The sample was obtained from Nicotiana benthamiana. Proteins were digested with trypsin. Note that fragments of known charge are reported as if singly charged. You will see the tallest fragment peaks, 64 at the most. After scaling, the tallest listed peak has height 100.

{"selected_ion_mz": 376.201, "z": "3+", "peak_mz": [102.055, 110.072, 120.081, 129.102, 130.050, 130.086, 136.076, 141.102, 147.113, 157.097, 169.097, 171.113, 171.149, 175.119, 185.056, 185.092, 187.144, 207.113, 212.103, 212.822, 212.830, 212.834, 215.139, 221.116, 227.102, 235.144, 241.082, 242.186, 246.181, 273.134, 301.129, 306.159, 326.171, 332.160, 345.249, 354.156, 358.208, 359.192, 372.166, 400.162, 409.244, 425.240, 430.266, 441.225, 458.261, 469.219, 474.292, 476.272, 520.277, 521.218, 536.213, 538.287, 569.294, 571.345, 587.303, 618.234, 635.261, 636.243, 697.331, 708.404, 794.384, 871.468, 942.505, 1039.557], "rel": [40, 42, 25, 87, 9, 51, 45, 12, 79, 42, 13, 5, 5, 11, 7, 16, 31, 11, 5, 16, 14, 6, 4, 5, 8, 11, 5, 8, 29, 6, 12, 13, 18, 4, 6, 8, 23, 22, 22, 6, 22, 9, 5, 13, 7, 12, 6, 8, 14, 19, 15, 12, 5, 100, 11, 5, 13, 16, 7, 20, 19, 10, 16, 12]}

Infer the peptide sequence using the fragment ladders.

The precursor is at m/z 376.201, its charge is 3+, and its neutral mass is 1125.581 Da.

y ions in order from the C-terminus, measured from water plus a proton (19.018):
y1 147.113: +128.095 = K
y2 246.181: +99.068 = V
y3 345.249: +99.068 = V
y4 474.292: +129.043 = E
y5 571.345: +97.053 = P
y6 708.404: +137.059 = H
y7 871.468: +163.064 = Y
y8 942.505: +71.037 = A
y9 1039.557: +97.052 = P
Difference between MH+ and the last y ion: 87.03 = S

The peptide in the match is SPAYHPEVVK, at 1125.582 Da by calculation.

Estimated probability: 99%
What each peak is: y1 147.113, y2 246.181, y3 345.249, y4 474.292, y5 571.345, y6 708.404, y7 871.468, y8 942.505, y9 1039.557, y9++ 520.277, b2 185.092, y1-H2O 129.102, y1-NH3 130.086, a2 157.097, PA-CO internal 141.102, PA internal 169.097, PE internal 227.102, YH-CO internal 273.134, YH internal 301.129, PEV internal 326.171, PAY internal 332.160, AYH internal 372.166, PEVV internal 425.240, PAYH internal 469.219, imm E 102.055, imm H 110.072, imm Y 136.076